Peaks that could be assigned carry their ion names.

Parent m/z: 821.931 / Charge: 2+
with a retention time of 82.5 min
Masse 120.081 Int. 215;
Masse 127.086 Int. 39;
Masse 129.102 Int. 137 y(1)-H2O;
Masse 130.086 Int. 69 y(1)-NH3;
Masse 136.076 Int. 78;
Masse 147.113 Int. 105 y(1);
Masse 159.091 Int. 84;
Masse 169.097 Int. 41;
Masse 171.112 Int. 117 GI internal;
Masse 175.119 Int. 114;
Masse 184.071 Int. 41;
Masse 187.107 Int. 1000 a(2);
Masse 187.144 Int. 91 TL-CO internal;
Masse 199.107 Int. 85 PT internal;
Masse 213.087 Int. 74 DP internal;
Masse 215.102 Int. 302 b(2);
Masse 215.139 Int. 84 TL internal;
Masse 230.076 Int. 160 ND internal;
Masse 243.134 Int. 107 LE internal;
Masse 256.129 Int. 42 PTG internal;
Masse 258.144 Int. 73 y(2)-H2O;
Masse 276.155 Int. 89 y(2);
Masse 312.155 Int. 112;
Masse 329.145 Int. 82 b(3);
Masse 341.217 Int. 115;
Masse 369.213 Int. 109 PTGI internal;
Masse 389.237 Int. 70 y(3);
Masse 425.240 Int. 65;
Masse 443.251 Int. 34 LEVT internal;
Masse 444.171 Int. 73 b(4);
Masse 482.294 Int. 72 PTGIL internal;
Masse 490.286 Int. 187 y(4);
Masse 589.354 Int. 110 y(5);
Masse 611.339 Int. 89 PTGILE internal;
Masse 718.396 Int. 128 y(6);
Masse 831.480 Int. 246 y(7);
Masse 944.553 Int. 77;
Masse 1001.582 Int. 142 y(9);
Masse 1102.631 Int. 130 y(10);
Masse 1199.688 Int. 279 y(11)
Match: DVNDPTGILEVTLEK - 99%
Explained intensity: 81% | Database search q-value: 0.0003 | Neutral mass: 1641.847 Da | Stretches of unproven order: D1-V2, G7-I8

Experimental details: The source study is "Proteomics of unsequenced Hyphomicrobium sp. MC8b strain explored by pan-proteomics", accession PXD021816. The sample is from Hyphomicrobium sp. MC8b. Sample details: strain: MC8b; material: cells; medium: mineral minimal medium; time: exponential phase; genome: PRJEB40967. Digestion enzyme: trypsin. Acquisition was done on Q Exactive HF.